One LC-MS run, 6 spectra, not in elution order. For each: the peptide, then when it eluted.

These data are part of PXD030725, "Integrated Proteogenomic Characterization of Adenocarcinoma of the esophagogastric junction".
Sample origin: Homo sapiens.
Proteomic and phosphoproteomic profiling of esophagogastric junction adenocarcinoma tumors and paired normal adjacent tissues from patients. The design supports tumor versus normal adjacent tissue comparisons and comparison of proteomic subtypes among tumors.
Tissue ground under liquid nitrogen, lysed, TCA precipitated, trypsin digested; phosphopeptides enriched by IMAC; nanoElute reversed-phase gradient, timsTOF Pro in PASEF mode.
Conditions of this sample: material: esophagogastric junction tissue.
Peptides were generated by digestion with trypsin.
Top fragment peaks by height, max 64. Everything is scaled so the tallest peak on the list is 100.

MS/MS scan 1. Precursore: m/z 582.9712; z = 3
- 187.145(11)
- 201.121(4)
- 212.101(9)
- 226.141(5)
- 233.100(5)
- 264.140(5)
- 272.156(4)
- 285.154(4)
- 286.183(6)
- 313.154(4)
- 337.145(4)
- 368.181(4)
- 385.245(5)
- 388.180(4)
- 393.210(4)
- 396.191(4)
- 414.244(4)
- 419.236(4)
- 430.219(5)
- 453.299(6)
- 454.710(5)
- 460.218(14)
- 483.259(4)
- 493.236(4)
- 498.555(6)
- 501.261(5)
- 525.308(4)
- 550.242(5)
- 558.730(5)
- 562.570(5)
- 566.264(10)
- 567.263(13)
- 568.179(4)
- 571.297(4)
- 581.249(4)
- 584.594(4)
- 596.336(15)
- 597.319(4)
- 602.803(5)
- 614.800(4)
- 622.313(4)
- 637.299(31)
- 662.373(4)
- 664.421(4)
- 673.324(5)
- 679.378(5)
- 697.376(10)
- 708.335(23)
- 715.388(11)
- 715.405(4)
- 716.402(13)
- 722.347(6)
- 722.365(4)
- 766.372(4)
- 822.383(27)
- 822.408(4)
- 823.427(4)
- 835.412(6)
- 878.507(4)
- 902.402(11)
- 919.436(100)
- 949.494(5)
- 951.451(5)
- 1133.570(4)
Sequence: TIAVTQTLPNAAYNNR
P(correct): 99%
Fragment annotation:
m/z 187.145: a2
m/z 201.121: int. VT
m/z 212.101: int. PN
m/z 385.245: b4
m/z 460.218: y8(2+)
m/z 566.264: y4
m/z 596.336: b6-H2O
m/z 597.319: b6-NH3
m/z 622.313: y11-H2O(2+)
m/z 637.299: y5
m/z 673.324: y12-NH3(2+)
m/z 697.376: b7-H2O
m/z 708.335: y6
m/z 715.405: b7
m/z 722.365: y13-H2O(2+)
m/z 822.383: y7
m/z 823.427: y15(2+)
m/z 902.402: y8-NH3
m/z 919.436: y8
m/z 1133.570: y10
Retention time: 40.8 min

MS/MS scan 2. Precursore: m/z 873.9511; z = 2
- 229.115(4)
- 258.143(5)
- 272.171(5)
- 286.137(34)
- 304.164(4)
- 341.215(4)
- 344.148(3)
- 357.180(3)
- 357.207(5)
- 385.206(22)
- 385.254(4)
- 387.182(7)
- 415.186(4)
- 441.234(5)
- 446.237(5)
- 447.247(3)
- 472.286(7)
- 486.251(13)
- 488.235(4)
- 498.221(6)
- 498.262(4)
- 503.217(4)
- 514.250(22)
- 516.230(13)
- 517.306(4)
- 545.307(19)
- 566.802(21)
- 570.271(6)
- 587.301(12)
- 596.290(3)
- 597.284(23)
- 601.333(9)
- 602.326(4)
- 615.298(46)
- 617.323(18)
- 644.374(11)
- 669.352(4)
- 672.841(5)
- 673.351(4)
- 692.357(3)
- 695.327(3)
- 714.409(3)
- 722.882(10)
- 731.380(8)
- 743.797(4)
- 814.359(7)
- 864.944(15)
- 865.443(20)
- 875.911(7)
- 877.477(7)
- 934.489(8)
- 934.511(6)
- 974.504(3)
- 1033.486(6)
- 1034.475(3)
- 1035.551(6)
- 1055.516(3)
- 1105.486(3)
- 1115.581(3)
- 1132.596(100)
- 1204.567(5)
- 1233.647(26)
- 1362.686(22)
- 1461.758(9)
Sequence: DGLVETPTGYIESLPR
P(correct): 99%
Fragment annotation:
m/z 229.115: int. VE
m/z 258.143: a3
m/z 272.171: y2
m/z 286.137: b3
m/z 385.206: b4
m/z 385.254: y3
m/z 472.286: y4
m/z 486.251: a5
m/z 514.250: b5
m/z 566.802: y10(2+)
m/z 587.301: a6
m/z 597.284: b6-H2O
m/z 601.333: y5
m/z 615.298: b6
m/z 617.323: y11(2+)
m/z 672.841: y12-H2O(2+)
m/z 714.409: y6
m/z 731.380: y13(2+)
m/z 864.944: p-H2O(2+)
m/z 865.443: p-NH3(2+)
m/z 877.477: y7
m/z 934.489: y8
m/z 1033.486: b10
m/z 1035.551: y9
m/z 1115.581: y10-NH3
m/z 1132.596: y10
m/z 1233.647: y11
m/z 1362.686: y12
m/z 1461.758: y13
Retention time: 67.3 min

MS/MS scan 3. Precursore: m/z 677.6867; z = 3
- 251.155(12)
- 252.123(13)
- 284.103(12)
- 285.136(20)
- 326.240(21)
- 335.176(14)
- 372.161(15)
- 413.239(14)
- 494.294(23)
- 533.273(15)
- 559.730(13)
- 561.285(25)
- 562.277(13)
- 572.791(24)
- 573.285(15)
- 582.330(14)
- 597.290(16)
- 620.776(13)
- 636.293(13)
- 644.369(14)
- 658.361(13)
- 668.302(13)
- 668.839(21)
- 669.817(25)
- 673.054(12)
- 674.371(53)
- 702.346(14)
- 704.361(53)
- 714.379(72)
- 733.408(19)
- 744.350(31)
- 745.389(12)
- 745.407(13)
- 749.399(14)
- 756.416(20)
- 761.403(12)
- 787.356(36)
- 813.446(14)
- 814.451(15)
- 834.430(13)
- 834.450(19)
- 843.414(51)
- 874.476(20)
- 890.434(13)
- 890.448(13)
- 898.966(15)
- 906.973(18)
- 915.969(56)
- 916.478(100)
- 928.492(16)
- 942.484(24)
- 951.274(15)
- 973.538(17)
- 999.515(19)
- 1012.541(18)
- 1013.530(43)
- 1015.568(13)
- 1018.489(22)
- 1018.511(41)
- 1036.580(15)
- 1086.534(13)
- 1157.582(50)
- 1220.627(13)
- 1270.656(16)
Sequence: SIYFLHLASADVGYLFSK
P(correct): 99%
Fragment annotation:
m/z 494.294: y4
m/z 704.361: y13(2+)
m/z 714.379: y6
m/z 761.403: b6
m/z 813.446: y7
m/z 834.450: y15(2+)
m/z 874.476: b7
m/z 890.448: b16-H2O(2+)
m/z 906.973: y16-H2O(2+)
m/z 915.969: y16(2+)
m/z 916.478: y16(2+) M+1
m/z 928.492: y8
m/z 999.515: y9
m/z 1086.534: y10
m/z 1157.582: y11
m/z 1270.656: y12
Retention time: 81.3 min

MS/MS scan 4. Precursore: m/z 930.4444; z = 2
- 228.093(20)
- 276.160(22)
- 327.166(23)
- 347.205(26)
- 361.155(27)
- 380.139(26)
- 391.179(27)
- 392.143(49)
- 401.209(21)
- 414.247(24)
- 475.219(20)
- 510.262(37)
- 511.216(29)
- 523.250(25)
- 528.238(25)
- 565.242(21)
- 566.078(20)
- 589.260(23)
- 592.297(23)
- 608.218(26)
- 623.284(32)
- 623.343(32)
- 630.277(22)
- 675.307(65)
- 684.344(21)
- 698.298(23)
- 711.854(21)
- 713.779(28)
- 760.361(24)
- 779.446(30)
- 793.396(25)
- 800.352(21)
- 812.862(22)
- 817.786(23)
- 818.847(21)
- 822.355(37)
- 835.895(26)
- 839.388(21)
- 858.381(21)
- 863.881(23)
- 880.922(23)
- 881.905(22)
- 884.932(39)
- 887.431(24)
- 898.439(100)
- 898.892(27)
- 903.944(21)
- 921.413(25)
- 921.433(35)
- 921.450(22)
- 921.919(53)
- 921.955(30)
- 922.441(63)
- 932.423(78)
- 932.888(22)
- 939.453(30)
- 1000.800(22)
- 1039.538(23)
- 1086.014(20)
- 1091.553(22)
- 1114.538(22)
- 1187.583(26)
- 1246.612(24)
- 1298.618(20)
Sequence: PSASNAFM(ox)VC(cam)GVLYATR
P(correct): 99%
Fragment annotation:
m/z 347.205: y3
m/z 510.262: y4
m/z 511.216: b6-NH3
m/z 528.238: b6
m/z 623.343: y5
m/z 675.307: b7
m/z 779.446: y7
m/z 822.355: b8
m/z 881.905: y16(2+)
m/z 898.439: p-CH4SO(2+)
m/z 921.413: b9
m/z 921.433: p-H2O(2+)
m/z 921.450: y8-H2O
m/z 921.919: p-NH3(2+)
m/z 922.441: y8-NH3
Retention time: 58.7 min

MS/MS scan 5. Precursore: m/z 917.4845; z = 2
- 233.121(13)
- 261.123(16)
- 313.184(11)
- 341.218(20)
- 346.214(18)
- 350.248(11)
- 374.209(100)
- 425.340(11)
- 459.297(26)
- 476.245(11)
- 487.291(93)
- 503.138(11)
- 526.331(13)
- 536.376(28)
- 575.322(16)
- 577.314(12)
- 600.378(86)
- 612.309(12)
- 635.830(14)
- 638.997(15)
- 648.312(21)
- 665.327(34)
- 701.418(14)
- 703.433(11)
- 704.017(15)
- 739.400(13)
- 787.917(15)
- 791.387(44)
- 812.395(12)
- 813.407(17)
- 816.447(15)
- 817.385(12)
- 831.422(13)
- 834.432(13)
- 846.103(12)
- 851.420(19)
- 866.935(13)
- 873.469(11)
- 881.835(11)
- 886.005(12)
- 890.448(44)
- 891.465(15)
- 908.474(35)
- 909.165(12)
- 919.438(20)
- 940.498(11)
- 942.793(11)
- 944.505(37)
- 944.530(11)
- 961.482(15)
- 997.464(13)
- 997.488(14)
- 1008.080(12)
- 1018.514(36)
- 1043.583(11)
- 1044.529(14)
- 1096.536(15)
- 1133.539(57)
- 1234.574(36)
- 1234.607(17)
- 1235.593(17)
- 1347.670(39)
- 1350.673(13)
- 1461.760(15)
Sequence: M(ox)LLLLTDGAVTDVEATR
P(correct): 99%
Fragment annotation:
m/z 261.123: b2
m/z 346.214: a3
m/z 374.209: b3
m/z 459.297: a4
m/z 476.245: y4
m/z 487.291: b4
m/z 536.376: b5-CH4SO
m/z 575.322: y5
m/z 600.378: b5
m/z 665.327: y13-H2O(2+)
m/z 701.418: b6
m/z 791.387: y7
m/z 816.447: b7
m/z 873.469: b8
m/z 890.448: y8
m/z 908.474: p-H2O(2+)
m/z 944.505: b9
m/z 961.482: y9
m/z 1018.514: y10
m/z 1043.583: b10
m/z 1133.539: y11
m/z 1234.607: y12
m/z 1347.670: y13
Retention time: 67.8 min

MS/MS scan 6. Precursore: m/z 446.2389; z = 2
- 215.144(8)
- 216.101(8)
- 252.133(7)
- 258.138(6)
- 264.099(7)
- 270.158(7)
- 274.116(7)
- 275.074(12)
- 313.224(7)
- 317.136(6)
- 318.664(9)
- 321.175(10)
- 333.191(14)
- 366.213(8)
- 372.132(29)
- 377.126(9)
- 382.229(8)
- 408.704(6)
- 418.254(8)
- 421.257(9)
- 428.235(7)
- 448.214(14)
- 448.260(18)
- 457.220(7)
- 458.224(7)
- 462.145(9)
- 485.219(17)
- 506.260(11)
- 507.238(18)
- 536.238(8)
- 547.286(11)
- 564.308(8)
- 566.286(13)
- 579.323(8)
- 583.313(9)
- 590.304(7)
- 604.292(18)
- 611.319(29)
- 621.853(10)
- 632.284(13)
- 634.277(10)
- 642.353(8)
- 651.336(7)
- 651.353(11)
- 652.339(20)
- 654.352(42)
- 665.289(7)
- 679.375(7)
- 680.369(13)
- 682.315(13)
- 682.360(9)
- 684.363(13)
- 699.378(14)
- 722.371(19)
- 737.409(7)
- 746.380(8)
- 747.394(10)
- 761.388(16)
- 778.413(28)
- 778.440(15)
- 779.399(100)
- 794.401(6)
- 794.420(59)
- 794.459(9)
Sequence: PGGC(cam)LFLK
P(correct): 99%
Fragment annotation:
m/z 372.132: b4
m/z 457.220: a5
m/z 485.219: b5
m/z 604.292: a6
m/z 632.284: b6
m/z 680.369: y5
m/z 737.409: y6
m/z 794.420: y7
Retention time: 37.2 min